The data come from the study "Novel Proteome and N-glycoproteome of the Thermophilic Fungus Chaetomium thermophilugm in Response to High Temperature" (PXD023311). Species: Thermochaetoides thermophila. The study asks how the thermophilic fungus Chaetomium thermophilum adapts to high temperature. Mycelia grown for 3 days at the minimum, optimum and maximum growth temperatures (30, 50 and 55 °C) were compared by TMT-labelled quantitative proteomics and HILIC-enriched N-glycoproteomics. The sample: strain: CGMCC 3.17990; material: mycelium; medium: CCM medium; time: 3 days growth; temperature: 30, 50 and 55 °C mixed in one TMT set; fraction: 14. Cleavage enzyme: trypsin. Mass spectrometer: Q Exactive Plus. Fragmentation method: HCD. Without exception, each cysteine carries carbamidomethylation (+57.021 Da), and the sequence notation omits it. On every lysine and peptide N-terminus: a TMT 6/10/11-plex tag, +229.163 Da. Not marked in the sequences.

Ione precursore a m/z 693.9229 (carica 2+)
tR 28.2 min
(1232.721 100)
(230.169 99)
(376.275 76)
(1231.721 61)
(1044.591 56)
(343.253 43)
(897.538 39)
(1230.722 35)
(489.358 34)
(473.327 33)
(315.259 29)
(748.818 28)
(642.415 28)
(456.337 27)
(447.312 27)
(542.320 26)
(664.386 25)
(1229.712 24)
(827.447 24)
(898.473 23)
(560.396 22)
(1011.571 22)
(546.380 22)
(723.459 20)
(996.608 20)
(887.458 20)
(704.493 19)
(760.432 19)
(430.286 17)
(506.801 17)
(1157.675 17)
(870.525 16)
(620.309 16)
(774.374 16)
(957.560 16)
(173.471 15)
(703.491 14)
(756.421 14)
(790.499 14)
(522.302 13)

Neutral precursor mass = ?
Subtract 1.00728 from the m/z and multiply the result by 2: 1385.831 Da.

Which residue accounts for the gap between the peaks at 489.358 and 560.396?
The spacing of 71.038 matches alanine (A), whose residue mass is 71.037.

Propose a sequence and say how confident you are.
ISSFYALK
Estimated probability: 99%

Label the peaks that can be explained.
{"376.275": "y1", "489.358": "y2", "560.396": "y3", "723.459": "y4", "870.525": "y5", "957.560": "y6", "1044.591": "y7", "343.253": "b1", "430.286": "b2", "664.386": "b4", "827.447": "b5", "1011.571": "b7", "315.259": "a1", "230.169": "intact tag"}

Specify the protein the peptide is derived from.
SPX domain-containing protein (CTHT_0004940, G0RY04, Chaetomium thermophilum), residues 183 to 190.

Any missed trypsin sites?
None were missed.